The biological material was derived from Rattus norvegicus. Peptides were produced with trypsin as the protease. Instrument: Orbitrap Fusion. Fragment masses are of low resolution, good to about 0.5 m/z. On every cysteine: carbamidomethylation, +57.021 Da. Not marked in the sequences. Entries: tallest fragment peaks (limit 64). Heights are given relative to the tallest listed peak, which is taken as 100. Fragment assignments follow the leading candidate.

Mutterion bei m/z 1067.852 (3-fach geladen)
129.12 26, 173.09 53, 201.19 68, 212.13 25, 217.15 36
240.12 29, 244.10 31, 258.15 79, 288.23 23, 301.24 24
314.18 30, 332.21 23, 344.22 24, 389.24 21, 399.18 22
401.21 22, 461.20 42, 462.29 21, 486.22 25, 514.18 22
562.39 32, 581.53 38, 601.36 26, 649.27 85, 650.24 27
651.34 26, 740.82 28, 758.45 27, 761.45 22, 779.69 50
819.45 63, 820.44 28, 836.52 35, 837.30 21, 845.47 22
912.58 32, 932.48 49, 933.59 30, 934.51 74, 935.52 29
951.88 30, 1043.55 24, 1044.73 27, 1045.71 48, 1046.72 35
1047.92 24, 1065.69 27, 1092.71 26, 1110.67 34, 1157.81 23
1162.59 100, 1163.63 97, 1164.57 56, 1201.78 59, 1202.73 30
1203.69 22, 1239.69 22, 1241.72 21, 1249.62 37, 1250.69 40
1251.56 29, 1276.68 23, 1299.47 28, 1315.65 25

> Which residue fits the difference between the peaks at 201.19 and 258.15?
The spacing of 56.96 matches glycine (G), whose residue mass is 57.02.

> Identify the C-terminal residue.
K = lysine.

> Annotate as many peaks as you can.
244.10	y2 +PK
301.24	y3 +G
461.20	y4 +C
562.39	y5 +T
649.27	y6 +S
819.45	y8 +GI
934.51	y9 +D
1162.59	y11 +PM
1249.62	y12 +S
201.19	b2 +SL
258.15	b3 +G
1110.67	b11
129.12	y1-18
240.12	b3-18
761.45	b8-18
1092.71	b11-18
1276.68	b13-18
173.09	a2
650.24	y6 M+1
820.44	y8 M+1
935.52	y9 M+1

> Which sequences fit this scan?
- SLGLALSHPFSPSLTDTDLSPMDGISTCGPK	high